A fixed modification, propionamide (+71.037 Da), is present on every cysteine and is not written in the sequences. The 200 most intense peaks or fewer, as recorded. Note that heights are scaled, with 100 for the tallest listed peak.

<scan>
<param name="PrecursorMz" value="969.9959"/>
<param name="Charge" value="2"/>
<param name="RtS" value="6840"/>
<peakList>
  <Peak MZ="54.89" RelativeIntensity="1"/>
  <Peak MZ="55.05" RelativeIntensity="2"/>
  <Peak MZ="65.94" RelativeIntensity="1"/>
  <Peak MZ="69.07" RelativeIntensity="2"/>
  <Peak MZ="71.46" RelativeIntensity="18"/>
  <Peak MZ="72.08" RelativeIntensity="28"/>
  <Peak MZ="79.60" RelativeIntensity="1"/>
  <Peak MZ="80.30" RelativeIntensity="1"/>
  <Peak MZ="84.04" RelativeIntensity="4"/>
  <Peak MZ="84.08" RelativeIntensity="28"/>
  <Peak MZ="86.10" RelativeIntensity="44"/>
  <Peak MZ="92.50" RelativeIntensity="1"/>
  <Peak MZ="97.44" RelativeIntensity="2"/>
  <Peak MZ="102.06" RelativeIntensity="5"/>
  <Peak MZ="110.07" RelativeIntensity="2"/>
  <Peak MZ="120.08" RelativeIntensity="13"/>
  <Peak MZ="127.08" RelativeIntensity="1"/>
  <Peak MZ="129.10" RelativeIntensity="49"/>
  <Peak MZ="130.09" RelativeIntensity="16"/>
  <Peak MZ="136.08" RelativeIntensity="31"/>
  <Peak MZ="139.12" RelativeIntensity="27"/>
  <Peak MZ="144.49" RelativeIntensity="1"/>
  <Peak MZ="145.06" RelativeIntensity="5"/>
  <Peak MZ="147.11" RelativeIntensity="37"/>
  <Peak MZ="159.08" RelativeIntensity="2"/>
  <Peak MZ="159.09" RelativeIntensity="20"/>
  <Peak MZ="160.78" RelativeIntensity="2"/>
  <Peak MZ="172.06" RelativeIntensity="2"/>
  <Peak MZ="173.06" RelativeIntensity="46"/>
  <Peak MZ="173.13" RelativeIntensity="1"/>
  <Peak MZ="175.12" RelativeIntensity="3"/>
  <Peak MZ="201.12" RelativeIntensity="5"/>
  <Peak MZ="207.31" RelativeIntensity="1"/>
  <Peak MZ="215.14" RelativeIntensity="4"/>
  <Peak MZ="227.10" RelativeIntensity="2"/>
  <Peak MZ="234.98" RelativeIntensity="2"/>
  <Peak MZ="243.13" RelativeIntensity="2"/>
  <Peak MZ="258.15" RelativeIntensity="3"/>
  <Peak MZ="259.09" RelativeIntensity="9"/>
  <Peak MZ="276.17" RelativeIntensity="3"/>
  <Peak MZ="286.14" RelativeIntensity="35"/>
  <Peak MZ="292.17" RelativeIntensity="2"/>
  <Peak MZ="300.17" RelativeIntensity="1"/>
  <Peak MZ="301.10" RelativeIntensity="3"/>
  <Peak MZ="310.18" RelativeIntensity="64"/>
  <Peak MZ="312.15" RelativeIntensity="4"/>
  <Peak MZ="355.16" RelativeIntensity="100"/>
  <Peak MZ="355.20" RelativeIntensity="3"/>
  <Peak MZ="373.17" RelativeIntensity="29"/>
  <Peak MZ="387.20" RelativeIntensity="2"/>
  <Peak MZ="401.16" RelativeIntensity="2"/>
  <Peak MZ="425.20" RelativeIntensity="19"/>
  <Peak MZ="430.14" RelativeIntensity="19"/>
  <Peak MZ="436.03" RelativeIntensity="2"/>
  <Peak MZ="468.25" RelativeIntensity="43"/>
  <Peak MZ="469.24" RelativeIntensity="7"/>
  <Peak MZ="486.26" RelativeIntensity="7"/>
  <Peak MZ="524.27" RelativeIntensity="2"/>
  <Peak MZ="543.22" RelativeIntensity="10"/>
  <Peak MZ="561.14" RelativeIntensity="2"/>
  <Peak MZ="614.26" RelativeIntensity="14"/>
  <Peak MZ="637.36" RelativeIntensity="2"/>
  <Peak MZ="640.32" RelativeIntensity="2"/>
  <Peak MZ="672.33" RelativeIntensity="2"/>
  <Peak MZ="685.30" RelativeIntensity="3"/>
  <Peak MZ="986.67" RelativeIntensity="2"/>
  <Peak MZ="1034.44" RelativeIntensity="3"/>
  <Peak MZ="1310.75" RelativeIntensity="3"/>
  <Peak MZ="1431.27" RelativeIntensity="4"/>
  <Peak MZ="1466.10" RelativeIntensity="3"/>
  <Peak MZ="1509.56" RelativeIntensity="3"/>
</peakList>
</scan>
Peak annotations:
* 355.16 = b3-H2O
* 310.18 = y2
* 129.10 = y1-H2O
* 173.06 = b1
* 86.10 = immonium L/I
* 468.25 = b4-H2O
* 147.11 = y1
* 286.14 = b2
* 136.08 = immonium Y
* 373.17 = b3
* 72.08 = immonium V
* 84.08 = immonium K-NH3
* 159.09 = immonium W
* 425.20 = y3
* 130.09 = y1-NH3
* 120.08 = immonium F
* 259.09 = EE internal
* 486.26 = b4
* 102.06 = immonium E
* 201.12 = IS internal
* 145.06 = a1
* 84.04 = immonium E-H2O
* 215.14 = EL-CO internal
* 258.15 = a2
* 276.17 = FK internal
* 524.27 = y4
* 637.36 = y5
* 672.33 = b5
* 243.13 = EL internal
* 227.10 = PE internal
* 292.17 = y2-H2O
* 300.17 = LW internal
* 173.13 = IS-CO internal
Leading candidate: [Carbamyl]-EISLWFKPEELVDYK
Probability: 90%
Chemical formula: C92H135N19O27
Monoisotopic mass: 1937.9775 Da
Mass error: -0.1 ppm
Explained intensity: 80%
Precursor neutral mass: 1937.977 Da

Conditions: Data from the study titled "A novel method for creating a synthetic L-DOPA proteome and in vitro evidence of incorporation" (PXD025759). The sample was sourced from Homo sapiens. Sample details: strain: SH-SY5Y; material: cell lysate tryptic digest (pooled, untreated cells); treatment: tyrosinase conversion; dose: tyrosinase:peptide 1:1. The digestion used trypsin. The experiment used Q Exactive as its mass spectrometer.